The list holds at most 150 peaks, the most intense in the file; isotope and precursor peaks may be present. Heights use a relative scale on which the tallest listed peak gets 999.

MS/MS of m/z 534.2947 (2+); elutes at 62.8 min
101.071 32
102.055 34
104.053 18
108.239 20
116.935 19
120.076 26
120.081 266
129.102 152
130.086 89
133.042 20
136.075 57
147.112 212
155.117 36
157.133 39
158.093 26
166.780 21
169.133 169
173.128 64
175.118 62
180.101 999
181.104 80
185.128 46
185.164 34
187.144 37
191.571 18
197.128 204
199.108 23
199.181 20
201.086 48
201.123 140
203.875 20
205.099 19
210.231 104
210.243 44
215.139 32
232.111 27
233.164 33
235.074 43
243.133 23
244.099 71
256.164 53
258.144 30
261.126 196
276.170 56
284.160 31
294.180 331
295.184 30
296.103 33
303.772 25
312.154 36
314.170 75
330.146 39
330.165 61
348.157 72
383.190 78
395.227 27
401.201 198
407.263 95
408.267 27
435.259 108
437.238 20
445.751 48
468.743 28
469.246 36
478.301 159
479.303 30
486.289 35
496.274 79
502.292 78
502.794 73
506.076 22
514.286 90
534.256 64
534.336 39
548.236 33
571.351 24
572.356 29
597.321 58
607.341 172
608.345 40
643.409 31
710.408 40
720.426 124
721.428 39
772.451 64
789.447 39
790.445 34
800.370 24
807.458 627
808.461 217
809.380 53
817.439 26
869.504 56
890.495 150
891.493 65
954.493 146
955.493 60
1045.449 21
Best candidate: LM[Oxidation]SLEALFK
Estimated confidence: confident
Modified residues: oxidation on M2 | Chemical formula: C49H82N10O14S | Calculated monoisotopic mass: 1066.5733 Da | Share of listed intensity explained: 55% | Cleavages seen: 8 of 8 | Protein: Coronin (LOC116293970, A0A6P8HXL0) | Residues: 385-393 | Observed mass: 1066.575 Da | Order not fixed by the main ion series: none
Peak annotations: 147.112 = y1, 294.180 = y2, 407.263 = y3, 478.301 = y4, 607.341 = y5, 720.426 = y6, 807.458 = y7, 954.493 = y8, 261.126 = b2, 348.157 = b3, 129.102 = y1-H2O, 130.086 = y1-NH3, 276.170 = y2-H2O, 789.447 = y7-H2O, 395.227 = y7-H2O++, 890.495 = y8-CH4SO, 468.743 = y8-H2O++, 197.128 = b2-CH4SO, 284.160 = b3-CH4SO, 330.146 = b3-H2O, 597.321 = b6-CH4SO, 710.408 = b7-CH4SO, 502.292 = precursor-CH4SO++, 312.154 = internal SLE-H2O, 314.170 = internal LEA, 330.165 = internal SLE, 401.201 = internal SLEA, 102.055 = immonium E, 104.053 = immonium M, 120.081 = immonium F, 295.184 = y2 M+1, 408.267 = y3 M+1, 479.303 = y4 M+1, 502.794 = precursor-CH4SO++ M+1, 608.345 = y5 M+1, 721.428 = y6 M+1, 790.445 = y7-H2O M+1, 808.461 = y7 M+1, 891.493 = y8-CH4SO M+1, 955.493 = y8 M+1

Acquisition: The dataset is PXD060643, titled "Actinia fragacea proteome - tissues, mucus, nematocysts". The biological material was derived from Actinia fragacea. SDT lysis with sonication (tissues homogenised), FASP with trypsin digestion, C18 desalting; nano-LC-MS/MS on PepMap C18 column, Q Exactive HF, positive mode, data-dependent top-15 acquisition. Digestion: trypsin. Instrument: Q Exactive HF.